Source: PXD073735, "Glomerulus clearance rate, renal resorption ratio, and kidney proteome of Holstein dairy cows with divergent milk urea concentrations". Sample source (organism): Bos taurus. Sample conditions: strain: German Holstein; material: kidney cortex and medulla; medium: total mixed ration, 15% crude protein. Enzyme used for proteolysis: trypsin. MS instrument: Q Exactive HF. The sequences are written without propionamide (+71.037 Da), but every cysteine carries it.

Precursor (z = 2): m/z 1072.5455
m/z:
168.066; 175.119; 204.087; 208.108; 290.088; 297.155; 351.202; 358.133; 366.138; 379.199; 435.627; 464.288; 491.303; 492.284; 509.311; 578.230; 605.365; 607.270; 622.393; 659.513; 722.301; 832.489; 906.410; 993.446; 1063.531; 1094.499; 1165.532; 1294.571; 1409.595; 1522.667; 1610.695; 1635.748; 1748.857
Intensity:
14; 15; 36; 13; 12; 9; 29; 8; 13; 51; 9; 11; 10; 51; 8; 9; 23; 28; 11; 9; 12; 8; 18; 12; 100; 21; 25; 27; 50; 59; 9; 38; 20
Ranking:
1. QPAVLILDEATSALDSESER (confidence 90%)
Molecular formula: C90H150N24O36 | Error: +5.6 ppm | Bond coverage: 13 of 19 | Source protein: Mitochondrial potassium channel ATP-binding subunit (ABCB8, G3MYQ9) | Residues: 724-743 | Protein's organism: Bos taurus
Fragment matches: 175.12 = y1 | 208.11 = b2-H2O | 297.16 = b3 | 379.20 = b4-NH3 | 491.30 = b5-H2O | 492.28 = b5-NH3 | 509.31 = b5 | 605.37 = b6-NH3 | 607.27 = y5 | 622.39 = b6 | 722.30 = y6 | 832.49 = b8-H2O | 906.41 = y8 | 993.45 = y9 | 1063.53 = precursor-H2O(2+) | 1094.50 = y10 | 1165.53 = y11 | 1294.57 = y12 | 1409.60 = y13 | 1522.67 = y14 | 1635.75 = y15 | 1748.86 = y16